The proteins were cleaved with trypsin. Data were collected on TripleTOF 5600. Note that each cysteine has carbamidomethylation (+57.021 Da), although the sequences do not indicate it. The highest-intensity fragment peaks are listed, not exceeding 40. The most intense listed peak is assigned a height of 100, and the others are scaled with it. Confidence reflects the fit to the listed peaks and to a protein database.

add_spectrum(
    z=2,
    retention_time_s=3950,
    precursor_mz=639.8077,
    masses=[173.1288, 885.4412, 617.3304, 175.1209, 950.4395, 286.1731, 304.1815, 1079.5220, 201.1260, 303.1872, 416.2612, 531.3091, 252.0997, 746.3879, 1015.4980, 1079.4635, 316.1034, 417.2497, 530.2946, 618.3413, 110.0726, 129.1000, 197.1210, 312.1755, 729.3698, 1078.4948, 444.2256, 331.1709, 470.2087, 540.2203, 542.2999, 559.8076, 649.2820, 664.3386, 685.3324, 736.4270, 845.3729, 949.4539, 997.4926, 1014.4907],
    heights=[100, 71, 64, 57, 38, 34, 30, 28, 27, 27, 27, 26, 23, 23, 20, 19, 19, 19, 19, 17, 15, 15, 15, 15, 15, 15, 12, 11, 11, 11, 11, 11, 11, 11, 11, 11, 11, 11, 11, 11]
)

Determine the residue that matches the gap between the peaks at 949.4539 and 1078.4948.
Between the peaks lies a gap of 129.0409, matching glutamate (E), for which the residue mass is 129.0426.

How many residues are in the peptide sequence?
Peptide length = 11 residues.

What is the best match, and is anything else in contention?
SLEGM[Oxidation]QSNIQR (99%)

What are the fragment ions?
y1	175.1209
y3	416.2612
y4	530.2946
y5	617.3304
y8	949.4539
y9	1078.4948
b2	201.1260
y9-CH4SO	1014.4907
a2	173.1288

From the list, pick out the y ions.
y1, y3, y4, y5, y8 and y9.

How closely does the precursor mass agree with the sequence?
Expected m/z 639.8090; deviation -2.0 ppm.

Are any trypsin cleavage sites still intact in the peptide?
None present.